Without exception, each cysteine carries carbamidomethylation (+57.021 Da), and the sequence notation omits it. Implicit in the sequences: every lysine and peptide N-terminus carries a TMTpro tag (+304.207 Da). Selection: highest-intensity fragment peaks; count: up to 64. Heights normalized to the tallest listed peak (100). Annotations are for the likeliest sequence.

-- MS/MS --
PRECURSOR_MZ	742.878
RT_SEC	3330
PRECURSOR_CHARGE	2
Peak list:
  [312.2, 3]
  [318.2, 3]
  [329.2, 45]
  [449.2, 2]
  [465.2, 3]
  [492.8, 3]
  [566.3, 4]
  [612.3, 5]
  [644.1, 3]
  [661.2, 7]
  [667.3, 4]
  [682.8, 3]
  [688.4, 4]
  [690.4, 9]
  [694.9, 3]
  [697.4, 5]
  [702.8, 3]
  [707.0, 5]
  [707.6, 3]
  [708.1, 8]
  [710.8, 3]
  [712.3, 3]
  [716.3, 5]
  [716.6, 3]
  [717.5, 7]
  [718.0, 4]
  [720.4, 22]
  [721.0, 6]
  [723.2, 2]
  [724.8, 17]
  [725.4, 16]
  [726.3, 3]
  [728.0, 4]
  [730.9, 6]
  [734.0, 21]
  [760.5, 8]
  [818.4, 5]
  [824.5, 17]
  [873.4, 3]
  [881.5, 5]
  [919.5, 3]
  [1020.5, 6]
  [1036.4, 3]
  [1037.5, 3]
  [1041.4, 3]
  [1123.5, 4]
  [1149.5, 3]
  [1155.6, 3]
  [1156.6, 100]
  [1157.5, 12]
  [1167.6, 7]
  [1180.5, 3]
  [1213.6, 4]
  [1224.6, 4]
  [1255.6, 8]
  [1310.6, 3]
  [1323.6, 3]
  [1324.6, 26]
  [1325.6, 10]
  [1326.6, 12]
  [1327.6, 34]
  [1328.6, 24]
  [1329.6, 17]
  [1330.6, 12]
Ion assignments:
- 329.2: y3 +GPR
- 661.2: y6 +GCD
- 873.4: y8 +LV
- 1036.4: y9 +Y
- 1123.5: y10 +S
- 449.2: b2 +GS
- 612.3: b3 +Y
- 725.4: b4 +L
- 824.5: b5 +V
- 881.5: b6 +G
- 1041.4: b7 +C
- 1156.6: b8 +D
- 1213.6: b9 +G
- 1310.6: b10 +P
- 312.2: y3-NH3
- 697.4: a4
- 734.0: precursor-H2O²⁺
- 726.3: b4+i
- 1157.5: b8+i
Peptide candidates:
#1 GSYLVGCDGPR (0.99)
Modifications: only the fixed ones; Molecular formula: C57[13C]7H102N16[15N]2O20S; Share of listed intensity explained: 44%; Backbone bonds with an ion: 10 of 10; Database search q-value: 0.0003; Source protein: Salicylate hydroxylase (KY5_5906c, A0A291QHG2); Residues: 150-160; Species: Streptomyces formicae; Observed mass: 1483.741 Da; Order not shown by the fragments: none

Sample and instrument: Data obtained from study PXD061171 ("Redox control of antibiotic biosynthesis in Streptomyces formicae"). Species: Streptomyces formicae. The sample: material: whole-cell biomass; medium: SFM agar; time: 5 days growth. The protease used was trypsin. Spectra were recorded on Orbitrap Eclipse using CID fragmentation. Expect fragment mass errors of up to 0.5 m/z.